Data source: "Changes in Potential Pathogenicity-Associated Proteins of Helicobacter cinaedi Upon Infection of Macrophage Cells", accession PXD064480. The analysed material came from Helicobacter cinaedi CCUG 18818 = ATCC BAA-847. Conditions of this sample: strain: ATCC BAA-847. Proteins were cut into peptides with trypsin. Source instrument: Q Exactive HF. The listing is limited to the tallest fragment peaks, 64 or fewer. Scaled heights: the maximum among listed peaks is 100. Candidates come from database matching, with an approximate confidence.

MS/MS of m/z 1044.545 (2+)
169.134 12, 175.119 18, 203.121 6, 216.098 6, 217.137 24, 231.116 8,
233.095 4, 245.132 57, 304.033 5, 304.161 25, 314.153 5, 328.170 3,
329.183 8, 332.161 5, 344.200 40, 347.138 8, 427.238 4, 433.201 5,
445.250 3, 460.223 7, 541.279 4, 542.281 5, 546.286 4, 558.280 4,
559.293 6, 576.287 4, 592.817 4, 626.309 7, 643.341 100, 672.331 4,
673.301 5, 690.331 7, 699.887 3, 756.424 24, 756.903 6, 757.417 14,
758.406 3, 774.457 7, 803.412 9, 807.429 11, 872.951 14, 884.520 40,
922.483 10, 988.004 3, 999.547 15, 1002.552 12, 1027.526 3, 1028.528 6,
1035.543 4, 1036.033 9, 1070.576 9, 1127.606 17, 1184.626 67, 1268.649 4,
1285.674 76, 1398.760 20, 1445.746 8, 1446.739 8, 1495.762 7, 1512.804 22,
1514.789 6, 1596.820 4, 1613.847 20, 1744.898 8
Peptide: LMVMTNLTGGADKLPLEER
Certainty: 99%
Alternatives: none
Formula: C89H154N24O29S2 | Monoisotopic mass: 2087.0755 Da | Intensity explained: 89% | Bond coverage: 18 of 18 | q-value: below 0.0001 | Protein match: Type VI secretion protein, VC_A0107 family (HCBAA847_1598, A0AAI8MNF5) | Protein positions: 33-51 | Neutral mass: 2087.075 Da
Peak labels: 175.119 = y1+, 203.121 = int. MV-CO, 216.098 = int. TN, 217.137 = a2+, 231.116 = int. MV, 233.095 = int. MT, 245.132 = b2+, 304.161 = y2+, 314.153 = int. VMT-H2O, 329.183 = int. TNL, 332.161 = int. VMT, 344.200 = b3+, 347.138 = int. MTN, 433.201 = y3+, 460.223 = int. MTNL, 546.286 = y4+, 558.280 = b5-H2O+, 576.287 = b5+, 592.817 = y11++, 626.309 = y5-NH3+, 643.341 = y5+, 673.301 = b6-NH3+, 690.331 = b6+, 699.887 = y13++, 756.424 = y6+, 756.903 = y14++, 803.412 = b7+, 807.429 = y15++, 872.951 = y16++, 884.520 = y7+, 922.483 = y17++, 988.004 = y18++, 999.547 = y8+, 1035.543 = precursor-H2O++, 1036.033 = precursor-NH3++, 1070.576 = y9+, 1127.606 = y10+, 1184.626 = y11+, 1268.649 = y12-NH3+, 1285.674 = y12+, 1398.760 = y13+, 1445.746 = b14+, 1446.739 = b14+ iso1, 1495.762 = y14-NH3+, 1512.804 = y14+, 1596.820 = y15-NH3+, 1613.847 = y15+, 1744.898 = y16+